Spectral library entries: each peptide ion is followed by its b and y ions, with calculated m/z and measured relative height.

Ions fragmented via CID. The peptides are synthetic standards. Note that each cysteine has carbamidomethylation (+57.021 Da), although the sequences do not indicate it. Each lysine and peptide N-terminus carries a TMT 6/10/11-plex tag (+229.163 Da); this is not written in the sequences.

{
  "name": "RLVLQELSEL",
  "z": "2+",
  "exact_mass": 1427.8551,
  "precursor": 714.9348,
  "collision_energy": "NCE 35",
  "MZ": [348.18, 386.27, 420.29, 484.81, 499.36, 541.35, 584.87, 590.30, 598.42, 649.39, 839.57, 968.61, 1081.69, 1168.73, 1297.77],
  "rel": [1.0, 1.0, 4.0, 18.0, 1.0, 23.0, 23.0, 1.0, 2.0, 100.0, 6.0, 8.0, 9.0, 5.0, 2.0],
  "annotation": ["y3", "b1", "b5^2", "b6^2", "b2", "b7^2", "b8^2", "y5", "b3", "b9^2", "b5", "b6", "b7", "b8", "b9"]
}

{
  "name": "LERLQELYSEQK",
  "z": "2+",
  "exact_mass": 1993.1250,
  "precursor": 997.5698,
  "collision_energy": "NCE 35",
  "MZ": [343.25, 376.28, 472.30, 499.80, 504.33, 556.34, 628.40, 633.38, 637.87, 681.38, 720.41, 741.48, 745.91, 761.92, 809.94, 826.45, 869.54, 883.47, 998.58, 1111.67, 1125.60, 1253.66, 1274.73, 1361.76, 1366.74, 1490.81, 1522.84, 1618.86, 1651.89],
  "rel": [7.0, 34.0, 16.0, 4.0, 59.0, 2.0, 16.0, 20.0, 3.0, 9.0, 64.0, 9.0, 8.0, 100.0, 14.0, 11.0, 37.0, 68.0, 12.0, 24.0, 19.0, 15.0, 44.0, 13.0, 38.0, 67.0, 9.0, 27.0, 4.0],
  "annotation": ["b1", "y1", "b2", "b6^2", "y2", "b7^2", "b3", "y3", "b8^2", "b9^2", "y4", "b4", "b10^2", "y10^2", "b11^2", "y11^2", "b5", "y5", "b6", "b7", "y7", "y8", "b8", "b9", "y9", "b10", "y10", "b11", "y11"]
}

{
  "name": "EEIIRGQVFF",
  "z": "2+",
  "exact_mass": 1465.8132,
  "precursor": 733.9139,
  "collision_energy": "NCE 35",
  "MZ": [313.15, 359.21, 377.21, 412.22, 433.75, 435.77, 464.28, 488.26, 490.29, 528.31, 540.28, 554.81, 577.84, 597.30, 601.34, 651.37, 714.42, 753.40, 866.49, 870.52, 927.55, 979.57, 1055.60, 1108.61, 1154.67, 1301.74],
  "rel": [10.0, 15.0, 2.0, 2.0, 4.0, 12.0, 7.0, 26.0, 11.0, 30.0, 3.0, 3.0, 56.0, 1.0, 30.0, 100.0, 26.0, 10.0, 11.0, 8.0, 4.0, 28.0, 6.0, 23.0, 11.0, 2.0],
  "annotation": ["y2", "b1", "y6^2", "y3", "y7^2", "b5^2", "b6^2", "b2", "y8^2", "b7^2", "y4", "y9^2", "b8^2", "y5", "b3", "b9^2", "b4", "y6", "y7", "b5", "b6", "y8", "b7", "y9", "b8", "b9"]
}

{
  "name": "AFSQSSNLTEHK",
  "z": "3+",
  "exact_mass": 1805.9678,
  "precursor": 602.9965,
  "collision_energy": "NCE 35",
  "MZ": [188.64, 257.17, 301.21, 321.69, 372.22, 376.28, 428.76, 448.28, 485.78, 513.33, 529.30, 535.31, 572.81, 636.84, 642.38, 663.37, 680.36, 716.36, 743.42, 750.40, 753.89, 837.43, 856.51, 951.47, 1064.56, 1165.61, 1294.65],
  "rel": [2.0, 32.0, 8.0, 4.0, 14.0, 80.0, 16.0, 14.0, 10.0, 100.0, 8.0, 10.0, 20.0, 6.0, 46.0, 32.0, 6.0, 32.0, 58.0, 16.0, 10.0, 14.0, 8.0, 34.0, 14.0, 6.0, 14.0],
  "annotation": ["y1^2", "y2^2", "b1", "y3^2", "y4^2", "y1", "y5^2", "b2", "y6^2", "y2", "y7^2", "b3", "y8^2", "y9^2", "y3", "b4", "y10^2", "b11^2", "y4", "b5", "y11^2", "b6", "y5", "b7", "b8", "b9", "b10"]
}

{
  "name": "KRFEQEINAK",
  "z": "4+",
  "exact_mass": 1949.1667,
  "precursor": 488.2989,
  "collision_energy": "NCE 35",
  "MZ": [248.51, 281.18, 340.55, 372.27, 376.28, 383.24, 402.24, 426.25, 445.80, 447.31, 455.26, 463.95, 466.27, 501.96, 510.32, 525.64, 561.36, 574.35, 587.43, 638.87, 674.44, 695.42, 743.53, 752.44, 787.96],
  "rel": [2.0, 2.0, 11.0, 2.0, 33.0, 8.0, 2.0, 100.0, 4.0, 28.0, 16.0, 92.0, 7.0, 30.0, 3.0, 8.0, 46.0, 6.0, 2.0, 53.0, 4.0, 25.0, 2.0, 7.0, 1.0],
  "annotation": ["b2^3", "y3^2", "b4^3", "b2^2", "y1", "b5^3", "y5^2", "b6^3", "b3^2", "y2", "y9^3", "b7^3", "y6^2", "b8^3", "b4^2", "b9^3", "y3", "b5^2", "b1", "b6^2", "y4", "b7^2", "b2", "b8^2", "b9^2"]
}

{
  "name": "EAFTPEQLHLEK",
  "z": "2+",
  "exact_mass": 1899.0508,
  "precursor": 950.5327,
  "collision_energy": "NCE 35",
  "MZ": [359.21, 376.28, 430.25, 498.81, 505.32, 577.32, 611.85, 618.40, 641.84, 662.38, 678.37, 698.38, 735.91, 755.46, 762.90, 771.43, 775.42, 868.55, 904.46, 996.60, 1032.52, 1125.65, 1145.60, 1222.70, 1282.66, 1323.75, 1395.75, 1470.82, 1524.79, 1541.85],
  "rel": [20.0, 40.0, 29.0, 1.0, 26.0, 55.0, 7.0, 34.0, 5.0, 3.0, 73.0, 3.0, 3.0, 47.0, 11.0, 10.0, 8.0, 22.0, 26.0, 16.0, 17.0, 4.0, 30.0, 100.0, 22.0, 26.0, 8.0, 17.0, 13.0, 13.0],
  "annotation": ["b1", "y1", "b2", "y6^2", "y2", "b3", "y8^2", "y3", "b9^2", "y9^2", "b4", "b10^2", "y10^2", "y4", "b11^2", "y11^2", "b5", "y5", "b6", "y6", "b7", "y7", "b8", "y8", "b9", "y9", "b10", "y10", "b11", "y11"]
}

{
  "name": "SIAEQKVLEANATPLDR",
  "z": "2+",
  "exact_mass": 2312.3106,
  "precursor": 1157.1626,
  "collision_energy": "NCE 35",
  "MZ": [429.23, 430.29, 500.28, 501.32, 550.29, 601.33, 630.37, 664.42, 672.37, 728.94, 758.42, 764.46, 778.45, 786.41, 821.48, 842.48, 857.45, 907.52, 942.52, 956.05, 986.49, 999.07, 1012.59, 1070.11, 1099.57, 1115.68, 1198.64, 1214.75, 1327.83, 1456.88, 1527.91, 1555.90, 1641.96, 1683.96, 1712.99, 1813.00, 1814.04, 1884.04, 1911.10, 1997.12],
  "rel": [1.1, 9.1, 37.5, 12.5, 2.3, 11.4, 15.9, 5.7, 15.9, 13.6, 11.4, 4.5, 11.4, 19.3, 12.5, 29.5, 100.0, 28.4, 20.5, 4.5, 30.7, 18.2, 3.4, 40.9, 39.8, 48.9, 31.8, 43.2, 37.5, 95.5, 25.0, 19.3, 25.0, 25.0, 31.8, 19.3, 69.3, 18.2, 1.1, 5.7],
  "annotation": ["y8^2", "b2", "y4", "b3", "y10^2", "y5", "b4", "b8^2", "y6", "b9^2", "b5", "b10^2", "y12^2", "y7", "b11^2", "y13^2", "y8", "b13^2", "y15^2", "b14^2", "y9", "y16^2", "b15^2", "b16^2", "y10", "b6", "y11", "b7", "b8", "b9", "b10", "y12", "b11", "y13", "b12", "y14", "b13", "y15", "b14", "y16"]
}

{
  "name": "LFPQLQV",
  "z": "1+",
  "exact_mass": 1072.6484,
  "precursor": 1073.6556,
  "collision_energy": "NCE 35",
  "MZ": [343.25, 490.32, 584.34, 587.38, 715.43, 731.41, 828.52, 956.58],
  "rel": [9.0, 46.0, 20.0, 1.0, 28.0, 20.0, 47.0, 100.0],
  "annotation": ["b1", "b2", "y5", "b3", "b4", "y6", "b5", "b6"]
}

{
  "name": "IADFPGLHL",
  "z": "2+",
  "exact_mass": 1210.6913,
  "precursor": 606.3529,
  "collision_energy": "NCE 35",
  "MZ": [269.16, 343.25, 382.24, 414.29, 439.27, 529.32, 536.32, 540.81, 676.39, 683.39, 773.44, 830.46, 869.45, 943.55],
  "rel": [23.0, 3.0, 2.0, 2.0, 3.0, 77.0, 14.0, 100.0, 22.0, 48.0, 2.0, 18.0, 3.0, 83.0],
  "annotation": ["y2", "b1", "y3", "b2", "y4", "b3", "y5", "b8^2", "b4", "y6", "b5", "b6", "y8", "b7"]
}

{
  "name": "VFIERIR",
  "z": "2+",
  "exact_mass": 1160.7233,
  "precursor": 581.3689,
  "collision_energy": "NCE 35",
  "MZ": [175.12, 288.20, 329.24, 417.25, 437.77, 444.30, 476.31, 494.31, 589.39, 686.43, 718.43, 833.50, 874.53, 987.62],
  "rel": [17.7, 23.5, 41.2, 11.8, 29.4, 64.7, 41.2, 29.4, 17.7, 29.4, 100.0, 64.7, 23.5, 47.1],
  "annotation": ["y1", "y2", "b1", "y6^2", "b5^2", "y3", "b2", "b6^2", "b3", "y5", "b4", "y6", "b5", "b6"]
}

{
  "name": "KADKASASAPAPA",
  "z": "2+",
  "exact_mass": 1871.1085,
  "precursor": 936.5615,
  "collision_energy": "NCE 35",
  "MZ": [355.20, 587.43, 644.91, 658.47, 671.34, 680.43, 723.95, 742.37, 759.47, 773.49, 807.99, 843.51, 892.04, 1099.63, 1201.79, 1285.69, 1288.82, 1359.86, 1446.89, 1517.93],
  "rel": [2.0, 4.0, 3.0, 3.0, 2.0, 9.0, 29.0, 1.0, 69.0, 18.0, 17.0, 100.0, 14.0, 12.0, 2.0, 1.0, 1.0, 4.0, 2.0, 7.0],
  "annotation": ["y4", "b1", "b6^2", "b2", "y8", "b7^2", "b8^2", "y9", "b9^2", "b3", "b10^2", "b11^2", "b12^2", "y10", "b5", "y12", "b6", "b7", "b8", "b9"]
}

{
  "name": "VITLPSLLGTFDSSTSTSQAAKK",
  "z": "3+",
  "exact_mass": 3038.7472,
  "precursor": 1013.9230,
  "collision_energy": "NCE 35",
  "MZ": [329.24, 376.28, 402.79, 438.31, 442.32, 502.34, 543.37, 545.85, 596.38, 639.89, 656.45, 690.42, 733.53, 753.51, 777.45, 804.57, 834.96, 840.54, 875.61, 908.50, 953.62, 959.02, 987.53, 1003.67, 1044.07, 1066.71, 1090.70, 1100.61, 1123.73, 1144.13, 1191.75, 1192.66, 1224.78, 1249.20, 1278.78, 1299.72, 1332.75, 1356.27, 1371.84, 1379.83, 1466.86, 1486.87, 1553.89, 1573.90, 1660.94, 1668.92, 1761.98, 1815.99, 1974.05],
  "rel": [11.4, 18.6, 2.9, 2.9, 12.9, 2.9, 32.9, 4.3, 4.3, 12.9, 50.0, 8.6, 20.0, 4.3, 65.7, 22.9, 17.1, 8.6, 15.7, 15.7, 25.7, 22.9, 37.1, 4.3, 15.7, 22.9, 12.9, 8.6, 8.6, 8.6, 22.9, 100.0, 5.7, 21.4, 12.9, 40.0, 28.6, 27.1, 4.3, 11.4, 5.7, 20.0, 51.4, 2.9, 2.9, 5.7, 1.4, 2.9, 4.3],
  "annotation": ["b1", "y1", "y3^2", "y4^2", "b2", "y5^2", "b3", "y6^2", "y7^2", "y8^2", "b4", "y9^2", "y2", "b5", "y11^2", "y3", "y12^2", "b6", "y4", "y13^2", "b7", "y14^2", "y15^2", "y5", "y16^2", "b8", "y6", "y17^2", "b9", "y18^2", "y7", "y19^2", "b10", "y20^2", "y8", "y21^2", "b22^2", "y22^2", "b11", "y9", "y10", "b12", "y11", "b13", "b14", "y12", "b15", "y13", "y15"]
}

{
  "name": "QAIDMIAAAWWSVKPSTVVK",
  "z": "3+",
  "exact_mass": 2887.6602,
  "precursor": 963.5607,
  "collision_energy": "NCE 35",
  "MZ": [358.23, 376.28, 429.27, 475.34, 542.35, 574.41, 608.91, 657.38, 658.44, 675.46, 701.96, 762.49, 788.42, 794.99, 859.55, 888.03, 901.50, 923.55, 972.54, 994.59, 1015.57, 1043.58, 1051.13, 1064.09, 1107.61, 1114.61, 1116.65, 1158.13, 1174.17, 1207.67, 1216.80, 1230.71, 1257.20, 1266.23, 1300.69, 1315.87, 1402.90, 1486.77, 1573.80, 1588.98, 1672.87, 1775.06, 1846.10],
  "rel": [6.6, 19.7, 6.6, 7.9, 5.3, 5.3, 13.2, 32.9, 9.2, 2.6, 15.8, 10.5, 19.7, 22.4, 89.5, 43.4, 18.4, 22.4, 10.5, 10.5, 100.0, 15.8, 3.9, 3.9, 5.3, 29.0, 36.8, 10.5, 11.8, 7.9, 21.1, 10.5, 17.1, 6.6, 13.2, 6.6, 17.1, 3.9, 1.3, 3.9, 2.6, 3.9, 2.6],
  "annotation": ["b1", "y1", "b2", "y2", "b3", "y3", "y7^2", "b4", "y8^2", "y4", "y9^2", "y5", "b5", "y10^2", "y6", "y11^2", "b6", "y12^2", "b7", "y14^2", "b14^2", "b8", "y15^2", "b15^2", "b16^2", "b9", "y16^2", "b17^2", "y17^2", "b18^2", "y7", "y18^2", "b19^2", "y19^2", "b10", "y8", "y9", "b11", "b12", "y10", "b13", "y11", "y12"]
}